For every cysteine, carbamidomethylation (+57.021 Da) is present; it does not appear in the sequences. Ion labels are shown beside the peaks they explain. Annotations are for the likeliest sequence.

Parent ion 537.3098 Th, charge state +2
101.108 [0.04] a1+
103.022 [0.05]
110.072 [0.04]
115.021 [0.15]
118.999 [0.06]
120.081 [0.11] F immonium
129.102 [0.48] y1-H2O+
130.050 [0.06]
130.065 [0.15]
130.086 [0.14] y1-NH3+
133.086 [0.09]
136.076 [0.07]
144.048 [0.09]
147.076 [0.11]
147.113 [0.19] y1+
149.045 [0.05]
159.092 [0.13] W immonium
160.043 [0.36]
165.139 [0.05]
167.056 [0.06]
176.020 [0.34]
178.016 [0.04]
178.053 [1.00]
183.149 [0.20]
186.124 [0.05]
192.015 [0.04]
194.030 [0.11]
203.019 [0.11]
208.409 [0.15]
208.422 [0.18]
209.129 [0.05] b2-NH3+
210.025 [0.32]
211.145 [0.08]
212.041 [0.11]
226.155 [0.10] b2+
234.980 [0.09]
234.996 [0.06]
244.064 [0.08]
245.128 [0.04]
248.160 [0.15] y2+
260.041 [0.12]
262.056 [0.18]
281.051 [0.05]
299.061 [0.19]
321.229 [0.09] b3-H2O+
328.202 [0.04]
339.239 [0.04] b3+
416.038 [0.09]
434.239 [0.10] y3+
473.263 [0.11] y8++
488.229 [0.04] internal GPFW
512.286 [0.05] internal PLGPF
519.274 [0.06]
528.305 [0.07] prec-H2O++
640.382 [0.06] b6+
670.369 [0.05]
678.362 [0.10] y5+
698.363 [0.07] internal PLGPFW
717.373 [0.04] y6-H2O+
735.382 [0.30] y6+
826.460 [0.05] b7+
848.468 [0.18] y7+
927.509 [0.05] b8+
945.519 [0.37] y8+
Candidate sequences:
#1 KPLGPFWTK [0.99]
PTMs: none | Mass error: -1.8 ppm | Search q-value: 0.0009

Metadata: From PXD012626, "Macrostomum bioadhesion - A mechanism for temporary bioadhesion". The sample analysed here came from Macrostomum lignano. The sample: strain: DV1; material: adhesive footprints. Proteolysis: trypsin. MS instrument: Q Exactive | fragmentation: HCD.